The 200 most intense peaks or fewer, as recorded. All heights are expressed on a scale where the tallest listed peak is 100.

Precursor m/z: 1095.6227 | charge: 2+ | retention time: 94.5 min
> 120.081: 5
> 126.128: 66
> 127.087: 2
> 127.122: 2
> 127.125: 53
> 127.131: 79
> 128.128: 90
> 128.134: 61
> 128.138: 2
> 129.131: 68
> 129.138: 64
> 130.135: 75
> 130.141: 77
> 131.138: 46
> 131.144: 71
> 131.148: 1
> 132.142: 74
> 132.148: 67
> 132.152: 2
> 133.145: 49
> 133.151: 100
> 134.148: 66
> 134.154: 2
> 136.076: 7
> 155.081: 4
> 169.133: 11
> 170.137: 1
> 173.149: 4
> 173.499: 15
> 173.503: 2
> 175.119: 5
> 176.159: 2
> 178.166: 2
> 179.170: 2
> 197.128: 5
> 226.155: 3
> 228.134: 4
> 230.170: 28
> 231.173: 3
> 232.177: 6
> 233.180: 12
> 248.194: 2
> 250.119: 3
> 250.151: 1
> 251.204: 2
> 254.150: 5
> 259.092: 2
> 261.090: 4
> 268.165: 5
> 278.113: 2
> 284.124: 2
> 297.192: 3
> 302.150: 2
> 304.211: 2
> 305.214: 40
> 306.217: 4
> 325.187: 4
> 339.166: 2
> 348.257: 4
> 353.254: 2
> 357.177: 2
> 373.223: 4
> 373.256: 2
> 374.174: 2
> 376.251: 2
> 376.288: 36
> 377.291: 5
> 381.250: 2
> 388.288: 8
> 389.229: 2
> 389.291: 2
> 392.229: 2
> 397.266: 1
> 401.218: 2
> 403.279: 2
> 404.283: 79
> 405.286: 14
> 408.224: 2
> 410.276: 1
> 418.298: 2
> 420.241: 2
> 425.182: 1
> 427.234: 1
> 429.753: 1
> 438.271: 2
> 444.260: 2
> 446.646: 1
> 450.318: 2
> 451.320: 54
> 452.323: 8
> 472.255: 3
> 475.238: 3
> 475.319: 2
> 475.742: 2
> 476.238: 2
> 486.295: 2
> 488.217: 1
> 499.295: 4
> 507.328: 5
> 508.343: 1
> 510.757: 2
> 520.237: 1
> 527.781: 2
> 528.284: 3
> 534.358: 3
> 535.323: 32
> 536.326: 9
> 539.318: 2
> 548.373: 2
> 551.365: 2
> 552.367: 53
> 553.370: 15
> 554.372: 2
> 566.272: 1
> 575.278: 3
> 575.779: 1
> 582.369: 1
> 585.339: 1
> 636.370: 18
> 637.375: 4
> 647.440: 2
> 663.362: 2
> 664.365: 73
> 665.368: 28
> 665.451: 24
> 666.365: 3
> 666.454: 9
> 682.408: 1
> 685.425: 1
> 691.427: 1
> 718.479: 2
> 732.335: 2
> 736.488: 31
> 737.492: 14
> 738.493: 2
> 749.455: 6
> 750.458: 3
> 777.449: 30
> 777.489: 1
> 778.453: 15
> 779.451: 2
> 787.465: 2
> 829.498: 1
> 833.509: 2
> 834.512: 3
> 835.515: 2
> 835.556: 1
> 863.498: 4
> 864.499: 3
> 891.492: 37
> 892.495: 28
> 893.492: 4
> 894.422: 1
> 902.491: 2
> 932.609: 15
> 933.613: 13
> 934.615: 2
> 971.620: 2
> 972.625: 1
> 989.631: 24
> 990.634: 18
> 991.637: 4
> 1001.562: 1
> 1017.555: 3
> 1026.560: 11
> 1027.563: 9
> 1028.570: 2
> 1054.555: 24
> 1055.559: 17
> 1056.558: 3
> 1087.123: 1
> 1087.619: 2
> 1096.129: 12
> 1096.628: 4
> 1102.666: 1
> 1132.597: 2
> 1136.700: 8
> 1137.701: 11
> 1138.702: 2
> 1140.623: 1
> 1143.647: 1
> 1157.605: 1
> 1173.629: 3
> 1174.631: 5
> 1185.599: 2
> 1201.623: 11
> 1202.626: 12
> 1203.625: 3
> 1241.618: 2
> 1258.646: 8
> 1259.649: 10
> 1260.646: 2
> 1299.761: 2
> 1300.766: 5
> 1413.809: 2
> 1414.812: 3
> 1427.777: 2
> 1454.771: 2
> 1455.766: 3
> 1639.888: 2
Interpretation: (+304.21)-VMEINYFGPVALTK(+304.21) (high, 99%)
Modified residues: a TMTpro tag on the N-terminus and a TMTpro tag on K14
Formula: C90[13C]14H166N18[15N]4O26S
Explained intensity: 89%
Bond coverage: 13 of 13
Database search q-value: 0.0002
Protein match: Dehydrogenase/reductase SDR family member 7B (Dhrs7b, Q5RJY4)
Residues: 162-175
Measured neutral mass: 2189.231 Da
Identified fragments: 120.081 is immonium F; 126.128 is reporter ion; 127.087 is int(GP-CO); 127.122 is reporter ion; 127.125 is reporter ion; 127.131 is reporter ion; 128.128 is reporter ion; 128.134 is reporter ion; 128.138 is reporter ion; 129.131 is reporter ion; 129.138 is reporter ion; 130.135 is reporter ion; 130.141 is reporter ion; 131.138 is reporter ion; 131.144 is reporter ion; 131.148 is reporter ion; 132.142 is reporter ion; 132.148 is reporter ion; 132.152 is reporter ion; 133.145 is reporter ion; 133.151 is reporter ion; 134.148 is reporter ion; 134.154 is reporter ion; 136.076 is immonium Y; 155.081 is int(GP); 169.133 is int(PV-CO); 170.137 is int(PV-CO) isotope; 197.128 is int(PV); 228.134 is int(IN); 250.119 is int(NY-CO); 254.150 is int(GPV); 261.090 is int(ME); 268.165 is int(PVA); 278.113 is int(NY); 302.150 is int(FGP); 305.214 is whole tag; 306.217 is whole tag isotope; 325.187 is int(GPVA); 339.166 is int(EIN-H2O); 357.177 is int(EIN); 374.174 is int(MEI); 376.288 is a1+; 377.291 is a1+ isotope; 381.250 is int(PVAL); 401.218 is int(FGPV); 404.283 is b1+; 405.286 is b1+ isotope; 425.182 is int(NYF); 451.320 is y1+; 452.323 is y1+ isotope; 488.217 is int(MEIN); 507.328 is a2+; 520.237 is int(EINY); 534.358 is y2-H2O+; 535.323 is b2+; 536.326 is b2+ isotope; 552.367 is y2+; 553.370 is y2+ isotope; 554.372 is y2+ 2nd isotope; 636.370 is a3+; 637.375 is a3+ isotope; 647.440 is y3-H2O+; 664.365 is b3+; 665.368 is b3+ isotope; 665.451 is y3+; 666.454 is y3+ isotope; 718.479 is y4-H2O+; 736.488 is y4+; 737.492 is y4+ isotope; 738.493 is y4+ 2nd isotope; 749.455 is a4+; 750.458 is a4+ isotope; 777.449 is b4+; 778.453 is b4+ isotope; 779.451 is b4+ 2nd isotope; 835.556 is y5+; 863.498 is a5+; 864.499 is a5+ isotope; 891.492 is b5+; 892.495 is b5+ isotope; 893.492 is b5+ 2nd isotope; 932.609 is y6+; 933.613 is y6+ isotope; 934.615 is y6+ 2nd isotope; 971.620 is y7-H2O+; 972.625 is y7-H2O+ isotope; 989.631 is y7+; 990.634 is y7+ isotope; 991.637 is y7+ 2nd isotope; 1026.560 is a6+; 1027.563 is a6+ isotope; 1028.570 is a6+ 2nd isotope; 1054.555 is b6+; 1055.559 is b6+ isotope; 1056.558 is b6+ 2nd isotope; 1087.123 is precursor-NH3++; 1087.619 is precursor-NH3++ isotope; 1136.700 is y8+; 1137.701 is y8+ isotope; 1138.702 is y8+ 2nd isotope; 1173.629 is a7+; 1174.631 is a7+ isotope; 1201.623 is b7+; 1202.626 is b7+ isotope; 1203.625 is b7+ 2nd isotope; 1241.618 is b8-NH3+; 1258.646 is b8+; 1259.649 is b8+ isotope; 1260.646 is b8+ 2nd isotope; 1299.761 is y9+; 1413.809 is y10+; 1454.771 is b10+

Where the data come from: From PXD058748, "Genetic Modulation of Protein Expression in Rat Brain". The sample was taken from Rattus norvegicus. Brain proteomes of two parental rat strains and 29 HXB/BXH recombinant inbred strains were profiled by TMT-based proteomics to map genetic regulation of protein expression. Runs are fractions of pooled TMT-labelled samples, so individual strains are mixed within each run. Sample details: material: whole brain. Protease: trypsin. Instrument: Orbitrap Fusion (fragmentation by HCD).